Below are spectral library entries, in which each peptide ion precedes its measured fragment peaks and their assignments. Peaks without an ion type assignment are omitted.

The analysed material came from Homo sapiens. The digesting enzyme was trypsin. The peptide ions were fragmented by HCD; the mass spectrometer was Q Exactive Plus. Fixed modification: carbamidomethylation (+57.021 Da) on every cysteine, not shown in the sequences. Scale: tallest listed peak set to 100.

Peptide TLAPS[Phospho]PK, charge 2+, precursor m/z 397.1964
129.102 <36> y1-H2O
130.086 <8> y1-NH3
147.113 <9> y1
169.097 <4> internal AP
187.144 <100> a2
215.139 <25> b2
226.155 <8> y2-H2O
244.166 <34> y2
313.187 <10> y3-H3PO4
336.095 <3> internal APS[Phospho]
410.240 <22> y4-H3PO4
481.279 <27> y5-H3PO4
508.216 <3> y4
579.256 <20> y5
594.362 <3> y6-H3PO4
Confidence: high

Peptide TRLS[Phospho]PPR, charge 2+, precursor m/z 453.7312
112.087 <3> imm R-NH3
157.108 <1> y1-H2O
158.093 <2> y1-NH3
175.119 <22> y1
241.130 <8> b2-NH3
255.144 <5> y2-NH3
258.156 <7> b2
269.160 <2> b5-H3PO4++
272.172 <12> y2
276.168 <2> y5-H3PO4++
352.199 <1> y3-NH3
369.224 <23> y3
371.238 <2> b3
404.743 <100> p-H3PO4++
438.244 <2> y4-H3PO4
440.260 <26> b4-H3PO4
537.318 <1> b5-H3PO4
551.329 <10> y5-H3PO4
Confidence: high

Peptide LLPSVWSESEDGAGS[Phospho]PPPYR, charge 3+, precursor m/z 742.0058
102.055 <29> imm E
136.076 <29> imm Y
157.097 <9> internal PS-CO
159.091 <20> imm W
167.081 <27> internal PS-H2O
173.056 <12> internal DG
175.119 <19> y1
185.092 <32> internal PS
189.087 <8> internal SE-CO
195.113 <9> internal PP
199.071 <14> internal SE-H2O
199.181 <61> a2
217.082 <14> internal SE
227.175 <16> b2
244.093 <8> internal DGA
266.150 <37> internal PSV-H2O
266.648 <20> y4++
284.161 <26> internal PSV
315.174 <65> y5++
332.109 <9> internal SED
349.684 <21> y6-H3PO4++
378.195 <42> y7-H3PO4++
435.235 <25> y3
442.225 <13> y9-H3PO4++
470.239 <14> internal PSVW
532.289 <62> y4
629.341 <100> y5
755.386 <49> y7-H3PO4
826.416 <7> y8-H3PO4
853.356 <8> y7
883.444 <18> y9-H3PO4
981.420 <8> y9
1214.537 <8> y12-H3PO4
Confidence: high

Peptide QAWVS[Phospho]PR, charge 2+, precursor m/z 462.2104
101.071 <9> a1
112.087 <5> imm R-NH3
159.092 <79> imm W
172.108 <19> a2
175.119 <30> y1
182.092 <58> b2-H2O
183.076 <4> b2-NH3
200.102 <4> b2
255.147 <5> y2-NH3
272.172 <100> y2
341.193 <35> y3-H3PO4
354.149 <12> y5-NH3++
368.173 <5> b3-H2O
369.152 <5> b3-NH3
386.183 <4> b3
439.169 <15> y3
440.262 <78> y4-H3PO4
538.239 <3> y4
626.342 <68> y5-H3PO4
697.372 <10> y6-H3PO4
724.319 <3> y5
Confidence: high

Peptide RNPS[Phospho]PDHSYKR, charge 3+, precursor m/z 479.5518
110.071 <68> imm H
112.087 <31> imm R-NH3
157.108 <6> y1-H2O
158.093 <9> y1-NH3
175.119 <53> y1
271.151 <9> b2
336.683 <9> y5-H2O++
345.687 <33> y5++
393.683 <9> b7-H3PO4++
437.225 <27> b4-H3PO4
446.894 <100> p-H3PO4+++
451.727 <13> y7++
466.276 <12> y3
553.307 <33> y4
649.306 <25> b6-H3PO4
Confidence: high